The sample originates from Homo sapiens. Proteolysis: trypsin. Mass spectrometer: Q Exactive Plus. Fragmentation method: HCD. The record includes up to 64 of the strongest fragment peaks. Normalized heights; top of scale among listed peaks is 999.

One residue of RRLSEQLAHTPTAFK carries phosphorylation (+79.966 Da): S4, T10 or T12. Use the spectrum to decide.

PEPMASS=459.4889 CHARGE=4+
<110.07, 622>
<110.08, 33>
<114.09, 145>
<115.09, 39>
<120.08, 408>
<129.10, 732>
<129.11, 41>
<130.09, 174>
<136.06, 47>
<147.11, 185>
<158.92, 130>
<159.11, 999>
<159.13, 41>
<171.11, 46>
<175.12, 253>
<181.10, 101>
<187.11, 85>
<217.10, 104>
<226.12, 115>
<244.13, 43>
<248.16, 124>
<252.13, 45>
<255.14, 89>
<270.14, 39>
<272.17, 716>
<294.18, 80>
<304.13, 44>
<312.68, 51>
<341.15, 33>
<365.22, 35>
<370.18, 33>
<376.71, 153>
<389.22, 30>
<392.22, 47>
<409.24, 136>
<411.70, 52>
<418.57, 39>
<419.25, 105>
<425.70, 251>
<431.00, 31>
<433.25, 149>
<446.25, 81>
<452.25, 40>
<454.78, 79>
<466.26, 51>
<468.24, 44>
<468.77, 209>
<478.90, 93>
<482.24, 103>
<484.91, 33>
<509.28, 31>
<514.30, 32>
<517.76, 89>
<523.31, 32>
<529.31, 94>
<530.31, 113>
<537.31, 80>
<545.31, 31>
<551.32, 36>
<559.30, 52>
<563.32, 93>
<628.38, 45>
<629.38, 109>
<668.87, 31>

Modification site S4, peptide RRLS[Phospho]EQLAHTPTAFK. S4 accounts for b6^2 at 425.70, b7^2 at 482.24 and b8^2 at 517.76, which T10 cannot do. Looking at b6^2 at 425.70, b7^2 at 482.24 and y5 at 563.32, the match is with S4, not with T12.

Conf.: 99%
Peak identities:
129.10: y1-H2O
110.07: immonium H
120.08: immonium F
425.70: b6^2
468.77: b8-H3PO4^2
147.11: y1
130.09: y1-NH3
376.71: b6-H3PO4^2
433.25: b7-H3PO4^2
248.16: b4-H3PO4^2
482.24: b7^2
563.32: y5
517.76: b8^2
294.18: y2
537.31: b9-H3PO4^2
312.68: b5-H3PO4^2
466.26: y4
252.13: internal PTA-H2O
129.11: a1
270.14: internal PTA
365.22: y3
545.31: y5-H2O